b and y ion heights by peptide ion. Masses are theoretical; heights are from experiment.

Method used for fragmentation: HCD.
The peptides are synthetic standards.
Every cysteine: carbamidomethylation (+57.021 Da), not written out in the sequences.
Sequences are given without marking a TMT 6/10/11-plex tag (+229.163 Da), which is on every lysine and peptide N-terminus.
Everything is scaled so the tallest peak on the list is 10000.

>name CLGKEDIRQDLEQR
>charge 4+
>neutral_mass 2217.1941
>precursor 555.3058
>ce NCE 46
(175.1190,8398) y1
(303.1775,9199) y2
(390.2009,5400) b1
(432.2201,1300) y3
(459.2858,1600) b4++
(472.7491,400) y7++
(477.6112,300) b8+++
(503.2849,1300) b2
(523.8071,1500) b5++
(529.2911,7300) y8++
(545.3042,7100) y4
(558.6397,2000) b10+++
(560.3064,1400) b3
(581.3206,10000) b6++
(586.8046,400) y9++
(637.8625,600) b7++
(639.3486,300) b12+++
(660.3311,2600) y5
(788.3897,3000) y6
(837.4559,300) b10++
(944.4908,300) y7

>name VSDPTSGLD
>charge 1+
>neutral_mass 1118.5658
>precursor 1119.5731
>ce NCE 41
(247.1288,100) y2
(329.2386,3899) b1
(416.2707,2500) b2
(531.2976,10000) b3
(628.3503,400) b4
(729.3980,400) b5
(816.4301,300) b6
(873.4515,300) b7

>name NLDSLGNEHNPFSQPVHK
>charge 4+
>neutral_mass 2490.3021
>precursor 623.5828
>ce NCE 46
(257.1710,4600) y2++
(306.7052,300) y3++
(344.2131,2600) b1
(355.2315,800) y4++
(376.2757,10000) y1
(457.2972,2200) b2
(513.3347,8701) y2
(572.3242,7100) b3
(605.3067,2200) b9++
(612.4031,1100) y3
(659.3562,4700) b4
(662.3282,3401) b10++
(709.4558,3101) y4
(772.4402,1400) b5
(829.4617,2300) b6
(943.5046,2100) b7
(1072.5472,2400) b8

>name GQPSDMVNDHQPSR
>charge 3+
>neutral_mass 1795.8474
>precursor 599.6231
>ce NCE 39
(175.1190,1899) y1
(262.1510,300) y2
(287.1917,600) b1
(312.6642,1300) y5++
(359.2037,5298) y3
(370.1777,300) y6++
(415.2502,5498) b2
(427.1992,900) y7++
(476.7334,400) y8++
(487.2623,2200) y4
(542.2537,300) y9++
(624.3212,4399) y5
(655.8035,600) b10++
(691.8095,200) y12++
(714.3620,10000) b5
(719.8328,400) b11++
(739.3482,1100) y6
(811.8752,100) b13++
(845.4025,3701) b6
(853.3911,3301) y7
(944.4709,500) b7
(952.4595,900) y8
(1058.5138,300) b8
(1083.5000,200) y9
(1173.5408,800) b9
(1198.5270,100) y10

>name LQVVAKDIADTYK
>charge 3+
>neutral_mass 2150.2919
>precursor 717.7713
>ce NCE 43
(343.2543,8198) b1
(376.2757,6201) y1
(471.3128,10000) b2
(539.3391,2600) y2
(549.3760,800) b6++
(570.3813,5200) b3
(606.8895,6299) b7++
(640.3867,6201) y3
(663.4315,700) b8++
(669.4497,3401) b4
(698.9500,400) b9++
(706.4135,400) y8++
(740.4868,1400) b5
(741.9321,700) y9++
(755.4137,1700) y4
(756.4635,2900) b10++
(791.4662,800) y10++
(806.9874,400) b11++
(826.4508,1899) y5
(841.0005,300) y11++
(888.5190,200) b12++
(905.0297,600) y12++
(939.5349,1801) y6
(1054.5618,1100) y7
(1212.7716,300) b7

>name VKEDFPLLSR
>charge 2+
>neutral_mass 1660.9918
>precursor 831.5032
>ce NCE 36
(175.1190,2200) y1
(262.1510,500) y2
(329.2386,900) b1
(375.2350,300) y3
(488.3191,100) y4
(539.3209,1200) b5++
(585.3719,1000) y5
(587.8472,1600) b6++
(644.3893,2900) b7++
(667.3875,500) y9++
(686.4965,600) b2
(700.9313,1400) b8++
(732.4403,10000) y6
(744.4473,700) b9++
(815.5391,700) b3
(847.4672,800) y7
(930.5660,7402) b4
(976.5098,400) y8
(1077.6345,1100) b5
(1174.6873,200) b6
(1287.7712,800) b7
(1333.7677,800) y9
(1400.8553,400) b8
(1487.8873,1100) b9

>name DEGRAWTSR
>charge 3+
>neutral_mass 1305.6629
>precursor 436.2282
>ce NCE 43
(175.1190,10000) y1
(262.1510,3101) y2
(344.1848,3999) b4++
(345.1971,9600) b1
(363.1987,8198) y3
(379.7034,800) b5++
(388.7117,300) y6++
(417.2225,4500) y7++
(472.7430,2200) b6++
(474.2397,5000) b2
(481.7438,6099) y8++
(523.2668,400) b7++
(531.2612,4099) b3
(549.2780,6499) y4
(620.3151,6001) y5